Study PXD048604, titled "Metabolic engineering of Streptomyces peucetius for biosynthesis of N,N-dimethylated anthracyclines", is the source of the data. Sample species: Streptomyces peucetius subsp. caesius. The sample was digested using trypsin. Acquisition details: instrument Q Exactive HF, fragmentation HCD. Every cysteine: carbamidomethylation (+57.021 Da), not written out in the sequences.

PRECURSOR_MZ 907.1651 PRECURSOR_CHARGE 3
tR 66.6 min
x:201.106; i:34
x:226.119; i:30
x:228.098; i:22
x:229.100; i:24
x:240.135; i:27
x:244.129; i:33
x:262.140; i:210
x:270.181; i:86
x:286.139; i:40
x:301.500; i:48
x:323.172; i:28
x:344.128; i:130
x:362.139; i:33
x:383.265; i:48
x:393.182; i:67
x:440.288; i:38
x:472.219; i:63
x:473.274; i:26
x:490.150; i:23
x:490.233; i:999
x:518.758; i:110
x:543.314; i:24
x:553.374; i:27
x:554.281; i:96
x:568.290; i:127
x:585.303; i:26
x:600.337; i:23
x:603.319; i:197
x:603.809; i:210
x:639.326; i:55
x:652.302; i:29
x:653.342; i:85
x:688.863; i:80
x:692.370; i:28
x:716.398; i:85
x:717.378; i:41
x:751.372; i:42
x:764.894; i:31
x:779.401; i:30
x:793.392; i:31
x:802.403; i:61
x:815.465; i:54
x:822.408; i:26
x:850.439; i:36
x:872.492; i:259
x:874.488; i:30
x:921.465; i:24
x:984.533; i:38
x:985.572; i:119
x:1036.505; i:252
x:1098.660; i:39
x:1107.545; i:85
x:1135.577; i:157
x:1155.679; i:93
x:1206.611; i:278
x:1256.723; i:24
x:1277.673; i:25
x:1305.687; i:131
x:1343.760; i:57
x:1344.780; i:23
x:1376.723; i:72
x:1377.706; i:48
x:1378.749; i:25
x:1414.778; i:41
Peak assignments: y2 262.140, y3 393.182, y4 490.233, y5 603.319, y6 716.398, y7 815.465, y8 872.492, y9 985.572, y10 1098.660, y11 1155.679, y12 1256.723, y13 1343.760, y14 1414.778, b3 286.139, b7 692.370, b8 779.401, b9 850.439, b11 1036.505, b11^2 518.758, b12 1135.577, b12^2 568.290, b13 1206.611, b13^2 603.809, b14 1305.687, b14^2 653.342, b15 1376.723, b15^2 688.863, y2-H2O 244.129, y4-H2O 472.219, y5-H2O 585.303, b18-H2O^2 802.403, int PM-CO 201.106, int PM 229.100, int VLG 270.181, int PMD 344.128, int LIGV 383.265
Putative IDs:
#1 VADVLGHSAGEVAVASTGLIGVLLPMDK (confident, 99%)
Mods: none
Theoretical neutral mass: 2718.4626 Da
Error: +4.0 ppm
Cleavages seen: 20 of 27
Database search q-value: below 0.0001
Residues the ladder does not order: V1-D3, V4-H7, G10-E11, D27-K28